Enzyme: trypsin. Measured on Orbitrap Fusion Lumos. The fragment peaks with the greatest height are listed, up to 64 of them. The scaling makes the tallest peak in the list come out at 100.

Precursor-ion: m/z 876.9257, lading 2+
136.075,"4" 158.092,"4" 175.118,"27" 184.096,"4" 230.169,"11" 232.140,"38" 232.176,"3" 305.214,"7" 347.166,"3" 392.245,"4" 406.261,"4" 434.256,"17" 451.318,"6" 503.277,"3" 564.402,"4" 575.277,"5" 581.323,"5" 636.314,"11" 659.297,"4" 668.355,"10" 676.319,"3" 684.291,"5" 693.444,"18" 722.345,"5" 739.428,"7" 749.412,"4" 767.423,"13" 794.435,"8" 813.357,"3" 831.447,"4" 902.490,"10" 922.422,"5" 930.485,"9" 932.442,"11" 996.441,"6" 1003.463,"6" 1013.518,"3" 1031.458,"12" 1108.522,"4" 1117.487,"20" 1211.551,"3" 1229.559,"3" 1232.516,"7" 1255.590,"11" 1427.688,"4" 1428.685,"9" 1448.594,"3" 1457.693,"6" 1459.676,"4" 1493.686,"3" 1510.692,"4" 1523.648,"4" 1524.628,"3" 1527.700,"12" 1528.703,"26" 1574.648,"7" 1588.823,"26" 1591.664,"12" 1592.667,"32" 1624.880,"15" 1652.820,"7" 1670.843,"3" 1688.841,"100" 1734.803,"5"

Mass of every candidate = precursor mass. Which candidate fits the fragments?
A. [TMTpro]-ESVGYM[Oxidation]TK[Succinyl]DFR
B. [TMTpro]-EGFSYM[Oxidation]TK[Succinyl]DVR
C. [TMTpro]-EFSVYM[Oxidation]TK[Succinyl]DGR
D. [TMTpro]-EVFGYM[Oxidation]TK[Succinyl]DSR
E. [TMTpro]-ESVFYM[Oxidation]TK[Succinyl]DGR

Option C, [TMTpro]-EFSVYM[Oxidation]TK[Succinyl]DGR.

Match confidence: 90%
Annotation: 175.118 -> y(1)+; 232.140 -> y(2)+; 347.166 -> y(3)+; 575.277 -> y(4)+; 676.319 -> y(5)+; 434.256 -> b(1)+; 581.323 -> b(2)+; 668.355 -> b(3)+; 767.423 -> b(4)+; 930.485 -> b(5)+; 158.092 -> y(1)-NH3+; 659.297 -> y(5)-NH3+; 922.422 -> y(7)-CH4SO+; 1108.522 -> y(9)-CH4SO+; 1255.590 -> y(10)-CH4SO+; 749.412 -> b(4)-H2O+; 1013.518 -> b(6)-CH4SO+; 406.261 -> a(1)+; 739.428 -> a(4)+; 902.490 -> a(5)+; 136.075 -> Imm-Y; 305.214 -> cleaved tag